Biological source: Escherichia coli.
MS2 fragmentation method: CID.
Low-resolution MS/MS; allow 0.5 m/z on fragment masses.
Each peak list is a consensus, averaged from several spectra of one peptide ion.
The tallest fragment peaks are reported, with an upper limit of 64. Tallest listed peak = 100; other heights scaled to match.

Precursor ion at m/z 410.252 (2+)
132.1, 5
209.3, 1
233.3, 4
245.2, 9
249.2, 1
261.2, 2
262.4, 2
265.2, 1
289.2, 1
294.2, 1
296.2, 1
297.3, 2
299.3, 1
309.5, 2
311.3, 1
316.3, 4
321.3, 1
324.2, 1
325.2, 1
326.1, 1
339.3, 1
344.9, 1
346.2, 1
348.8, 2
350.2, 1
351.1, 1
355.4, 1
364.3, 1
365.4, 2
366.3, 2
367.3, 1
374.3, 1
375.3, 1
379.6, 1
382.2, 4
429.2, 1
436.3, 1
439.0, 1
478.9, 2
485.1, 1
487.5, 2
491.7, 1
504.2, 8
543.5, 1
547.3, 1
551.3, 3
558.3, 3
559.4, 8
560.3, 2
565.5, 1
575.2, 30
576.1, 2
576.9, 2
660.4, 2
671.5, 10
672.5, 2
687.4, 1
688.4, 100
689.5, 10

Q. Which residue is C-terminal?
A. L/I = leucine or isoleucine.

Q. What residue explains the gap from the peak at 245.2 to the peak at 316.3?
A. They sit 71.1 apart, and that matches alanine (A) (residue mass 71.0).

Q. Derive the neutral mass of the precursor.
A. Multiplying (m/z − 1.00728) by 2 gives a neutral mass of 818.489 Da.

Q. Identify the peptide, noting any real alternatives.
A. YINLALL
Match confidence: 0.99

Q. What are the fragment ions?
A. {"132.1": "y1", "245.2": "y2", "316.3": "y3", "504.2": "b4", "558.3": "b5-NH3", "575.2": "b5", "576.1": "b5 13C", "671.5": "b6-NH3", "672.5": "b6-NH3 13C", "688.4": "b6", "689.5": "b6 13C"}

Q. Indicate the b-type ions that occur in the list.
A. b4, b5 and b6.